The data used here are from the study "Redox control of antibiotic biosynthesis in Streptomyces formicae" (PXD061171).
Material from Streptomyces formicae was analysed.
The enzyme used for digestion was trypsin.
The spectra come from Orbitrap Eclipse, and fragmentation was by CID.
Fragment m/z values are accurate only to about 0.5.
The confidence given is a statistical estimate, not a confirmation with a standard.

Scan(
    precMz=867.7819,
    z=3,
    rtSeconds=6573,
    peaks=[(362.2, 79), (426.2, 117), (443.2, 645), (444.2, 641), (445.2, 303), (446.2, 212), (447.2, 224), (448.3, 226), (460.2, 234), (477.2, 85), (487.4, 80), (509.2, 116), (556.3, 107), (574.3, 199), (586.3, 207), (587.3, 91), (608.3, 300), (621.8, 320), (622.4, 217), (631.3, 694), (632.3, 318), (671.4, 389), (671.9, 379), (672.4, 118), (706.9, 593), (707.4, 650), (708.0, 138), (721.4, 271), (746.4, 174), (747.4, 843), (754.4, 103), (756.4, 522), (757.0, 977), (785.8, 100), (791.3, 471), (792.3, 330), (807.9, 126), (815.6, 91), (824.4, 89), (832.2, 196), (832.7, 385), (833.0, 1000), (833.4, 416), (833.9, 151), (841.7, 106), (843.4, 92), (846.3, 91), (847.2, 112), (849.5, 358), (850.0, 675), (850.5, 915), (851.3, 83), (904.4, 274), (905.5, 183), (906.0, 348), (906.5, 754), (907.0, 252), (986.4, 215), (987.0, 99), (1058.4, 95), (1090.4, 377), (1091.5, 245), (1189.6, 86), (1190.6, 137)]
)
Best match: (+304.21)-LIEPDEVAAVAVWLC(+57.02)GPHTGY, very likely, 90%
PTMs: a TMTpro tag on the N-terminus and carbamidomethylation on C15
Elemental formula: C113[13C]7H182N26[15N]2O34S
Mass error: -1.2 ppm
Protein: D-beta-hydroxybutyrate dehydrogenase (KY5_6970, A0A291QK91)
Location: 240-260
Organism: Streptomyces formicae
Stretches of unproven order: L1-V10, H18-Y21
Interpreted peaks: 477.2 = y(4); 574.3 = y(5); 631.3 = y(6); 791.3 = y(7); 904.4 = y(8); 1090.4 = y(9); 1189.6 = y(10); 671.4 = b(10)^2; 706.9 = b(11)^2; 756.4 = b(12)^2; 849.5 = b(13)^2; 906.5 = b(14)^2; 986.4 = b(15)^2; 556.3 = y(5)-H2O; 747.4 = b(12)-H2O^2; 586.3 = y(10)-H2O^2 or b(8)^2; 905.5 = y(8) M+1; 1091.5 = y(9) M+1